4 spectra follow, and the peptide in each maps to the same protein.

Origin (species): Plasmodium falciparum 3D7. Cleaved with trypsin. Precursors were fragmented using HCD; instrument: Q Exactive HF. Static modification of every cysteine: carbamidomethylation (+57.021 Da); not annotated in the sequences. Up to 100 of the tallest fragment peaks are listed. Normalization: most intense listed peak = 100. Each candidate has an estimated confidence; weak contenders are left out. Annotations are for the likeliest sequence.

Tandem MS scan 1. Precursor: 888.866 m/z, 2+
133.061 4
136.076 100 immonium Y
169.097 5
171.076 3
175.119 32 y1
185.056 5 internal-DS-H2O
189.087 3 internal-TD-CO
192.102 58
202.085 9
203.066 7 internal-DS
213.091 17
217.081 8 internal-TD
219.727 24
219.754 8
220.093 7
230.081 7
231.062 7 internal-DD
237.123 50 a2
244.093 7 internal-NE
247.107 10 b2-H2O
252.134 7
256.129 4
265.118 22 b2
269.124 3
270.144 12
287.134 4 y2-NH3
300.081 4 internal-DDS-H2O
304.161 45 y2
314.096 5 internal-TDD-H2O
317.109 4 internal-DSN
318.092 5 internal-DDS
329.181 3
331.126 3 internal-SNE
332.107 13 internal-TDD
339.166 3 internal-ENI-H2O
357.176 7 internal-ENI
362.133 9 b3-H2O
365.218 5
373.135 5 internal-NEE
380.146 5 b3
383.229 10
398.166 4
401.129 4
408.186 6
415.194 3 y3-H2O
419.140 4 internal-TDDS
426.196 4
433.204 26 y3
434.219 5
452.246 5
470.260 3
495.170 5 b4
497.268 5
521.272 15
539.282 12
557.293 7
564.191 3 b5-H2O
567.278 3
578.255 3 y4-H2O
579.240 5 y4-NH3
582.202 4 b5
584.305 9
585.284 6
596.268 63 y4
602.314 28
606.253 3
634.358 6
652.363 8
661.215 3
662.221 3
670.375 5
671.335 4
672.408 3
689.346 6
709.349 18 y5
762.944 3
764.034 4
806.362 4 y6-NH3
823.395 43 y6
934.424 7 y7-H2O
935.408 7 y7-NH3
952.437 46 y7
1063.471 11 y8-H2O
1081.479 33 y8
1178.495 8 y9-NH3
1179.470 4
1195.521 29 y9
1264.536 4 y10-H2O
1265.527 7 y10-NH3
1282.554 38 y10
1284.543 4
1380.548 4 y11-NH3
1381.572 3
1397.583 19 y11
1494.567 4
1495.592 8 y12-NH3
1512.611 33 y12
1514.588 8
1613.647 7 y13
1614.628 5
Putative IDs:
  YTDDSNEENIYEER (secure, 99%)

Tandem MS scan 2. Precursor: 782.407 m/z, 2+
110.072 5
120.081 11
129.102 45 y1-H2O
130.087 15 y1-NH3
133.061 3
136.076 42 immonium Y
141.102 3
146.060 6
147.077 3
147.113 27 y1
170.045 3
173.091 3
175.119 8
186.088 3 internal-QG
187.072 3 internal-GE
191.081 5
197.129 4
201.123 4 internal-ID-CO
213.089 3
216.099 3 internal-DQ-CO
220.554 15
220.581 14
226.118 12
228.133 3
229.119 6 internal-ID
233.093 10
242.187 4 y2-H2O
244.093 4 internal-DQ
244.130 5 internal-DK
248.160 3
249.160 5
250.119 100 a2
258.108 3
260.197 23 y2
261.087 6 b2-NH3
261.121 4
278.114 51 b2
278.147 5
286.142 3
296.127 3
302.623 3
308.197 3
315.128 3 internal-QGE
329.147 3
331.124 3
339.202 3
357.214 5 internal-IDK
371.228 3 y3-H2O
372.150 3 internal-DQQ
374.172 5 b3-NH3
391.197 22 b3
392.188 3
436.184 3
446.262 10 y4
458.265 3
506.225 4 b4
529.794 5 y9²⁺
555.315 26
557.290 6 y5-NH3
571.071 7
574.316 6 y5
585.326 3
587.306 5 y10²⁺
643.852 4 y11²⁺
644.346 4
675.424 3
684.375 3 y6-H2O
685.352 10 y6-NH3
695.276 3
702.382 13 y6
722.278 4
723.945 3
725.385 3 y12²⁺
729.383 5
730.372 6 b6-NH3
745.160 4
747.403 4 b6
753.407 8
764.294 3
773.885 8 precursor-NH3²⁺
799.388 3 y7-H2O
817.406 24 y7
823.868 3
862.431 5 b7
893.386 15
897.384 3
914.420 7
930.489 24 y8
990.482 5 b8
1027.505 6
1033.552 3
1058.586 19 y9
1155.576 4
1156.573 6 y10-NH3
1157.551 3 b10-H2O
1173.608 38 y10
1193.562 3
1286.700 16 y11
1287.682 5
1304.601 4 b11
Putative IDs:
  NYIDKLDQQGELK (secure, 99%)

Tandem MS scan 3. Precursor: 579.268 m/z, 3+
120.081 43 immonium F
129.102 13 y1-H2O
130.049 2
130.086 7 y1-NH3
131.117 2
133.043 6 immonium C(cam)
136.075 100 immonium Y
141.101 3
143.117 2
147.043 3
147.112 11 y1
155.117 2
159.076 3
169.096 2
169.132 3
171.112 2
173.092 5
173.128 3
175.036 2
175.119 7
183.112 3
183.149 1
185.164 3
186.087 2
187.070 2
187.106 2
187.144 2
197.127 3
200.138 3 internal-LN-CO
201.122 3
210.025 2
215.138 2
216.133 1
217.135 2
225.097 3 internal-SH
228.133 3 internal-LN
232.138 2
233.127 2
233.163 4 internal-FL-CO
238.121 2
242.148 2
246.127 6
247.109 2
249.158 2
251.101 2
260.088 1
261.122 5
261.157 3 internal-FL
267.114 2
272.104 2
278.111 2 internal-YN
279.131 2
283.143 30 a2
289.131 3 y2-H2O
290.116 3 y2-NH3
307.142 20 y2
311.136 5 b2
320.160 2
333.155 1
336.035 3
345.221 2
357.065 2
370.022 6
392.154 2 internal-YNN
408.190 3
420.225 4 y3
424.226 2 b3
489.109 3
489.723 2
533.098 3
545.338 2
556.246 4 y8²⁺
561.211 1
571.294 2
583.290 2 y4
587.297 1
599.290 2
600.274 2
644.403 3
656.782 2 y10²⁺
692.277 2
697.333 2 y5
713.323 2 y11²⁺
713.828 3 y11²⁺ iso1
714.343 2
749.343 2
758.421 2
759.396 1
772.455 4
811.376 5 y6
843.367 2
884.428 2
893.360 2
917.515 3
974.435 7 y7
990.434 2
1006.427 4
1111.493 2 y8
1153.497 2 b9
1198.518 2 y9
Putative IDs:
  YFLNSHYNNYLCK (secure, 99%)

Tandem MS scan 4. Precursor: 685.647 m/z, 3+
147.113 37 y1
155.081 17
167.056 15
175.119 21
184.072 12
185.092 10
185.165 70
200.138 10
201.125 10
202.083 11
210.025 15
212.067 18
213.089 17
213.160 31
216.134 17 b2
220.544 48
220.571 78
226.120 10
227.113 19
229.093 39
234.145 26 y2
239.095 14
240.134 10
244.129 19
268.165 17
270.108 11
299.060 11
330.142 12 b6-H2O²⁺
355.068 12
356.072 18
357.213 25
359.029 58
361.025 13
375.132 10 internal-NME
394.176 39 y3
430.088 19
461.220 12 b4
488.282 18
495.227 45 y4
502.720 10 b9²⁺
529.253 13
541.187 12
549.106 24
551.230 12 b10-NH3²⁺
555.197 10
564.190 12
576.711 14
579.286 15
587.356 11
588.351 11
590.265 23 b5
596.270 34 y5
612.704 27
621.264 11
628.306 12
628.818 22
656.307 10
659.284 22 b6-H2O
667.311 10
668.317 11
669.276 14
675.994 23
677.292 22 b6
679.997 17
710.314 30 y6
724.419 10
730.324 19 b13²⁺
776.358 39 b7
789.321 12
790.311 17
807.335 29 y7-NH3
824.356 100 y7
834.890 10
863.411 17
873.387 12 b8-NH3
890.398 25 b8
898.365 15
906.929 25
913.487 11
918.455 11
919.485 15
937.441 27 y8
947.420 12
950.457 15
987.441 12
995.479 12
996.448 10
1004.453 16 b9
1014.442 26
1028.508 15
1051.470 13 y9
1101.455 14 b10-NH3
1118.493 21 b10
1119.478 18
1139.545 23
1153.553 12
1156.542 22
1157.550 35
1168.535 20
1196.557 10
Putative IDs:
  KSNMESVNNNINNTTCSK (secure, 99%)

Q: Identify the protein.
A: Rhoptry-associated leucine zipper-like protein 1 (PF3D7_0722200, Q8IBN1).

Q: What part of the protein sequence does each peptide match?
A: KSNMESVNNNINNTTCSK (55-72), YTDDSNEENIYEER (302-315), NYIDKLDQQGELK (367-379), YFLNSHYNNYLCK (685-697).

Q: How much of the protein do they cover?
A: 8% (58 of 749 residues).